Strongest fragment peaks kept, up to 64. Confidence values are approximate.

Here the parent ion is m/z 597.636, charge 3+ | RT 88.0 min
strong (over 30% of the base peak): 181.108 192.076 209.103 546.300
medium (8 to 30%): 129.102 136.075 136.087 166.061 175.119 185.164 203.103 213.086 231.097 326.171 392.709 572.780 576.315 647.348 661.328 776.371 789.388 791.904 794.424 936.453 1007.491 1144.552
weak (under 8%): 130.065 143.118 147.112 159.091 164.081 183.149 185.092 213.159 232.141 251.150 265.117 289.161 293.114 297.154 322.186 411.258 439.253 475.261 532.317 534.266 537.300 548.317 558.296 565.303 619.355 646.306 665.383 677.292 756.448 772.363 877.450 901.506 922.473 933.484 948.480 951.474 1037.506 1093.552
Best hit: AHPDLIHAFQN[Deamidated]AAATGR, 99%
Elemental formula: C78H119N25O24; Theoretical neutral mass: 1789.8860 Da; Explained intensity: 61%; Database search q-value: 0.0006; Neutral mass: 1789.886 Da; Stretches of unproven order: A1-H2, P3-L5, A13-T15
Assigned peaks: y(1)+ 175.119, y(2)+ 232.141, y(5)+ 475.261, y(6)+ 546.300, y(7)+ 661.328, y(8)+ 789.388, y(9)+ 936.453, y(10)+ 1007.491, y(11)+ 1144.552, y(11)++ 572.780, y(15)++ 791.904, b(2)+ 209.103, b(5)+ 534.266, b(6)+ 647.348, b(7)++ 392.709, y(8)-NH3+ 772.363, a(2)+ 181.108, a(6)+ 619.355, PD-CO internal 185.092, PD internal 213.086, IH internal 251.150, IHA internal 322.186, PDL internal 326.171, PDLI internal 439.253, PDLIH internal 576.315

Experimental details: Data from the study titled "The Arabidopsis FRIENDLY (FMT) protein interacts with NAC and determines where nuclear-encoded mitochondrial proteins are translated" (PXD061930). Sample organism: Arabidopsis thaliana. Conditions of this sample: material: seedlings; time: 8 days growth, 6 h biotin labelling; medium: liquid medium; extract: streptavidin-purified biotinylated proteins, on-bead trypsin digest. Digestion of the proteins employed trypsin. Run on Q Exactive Plus.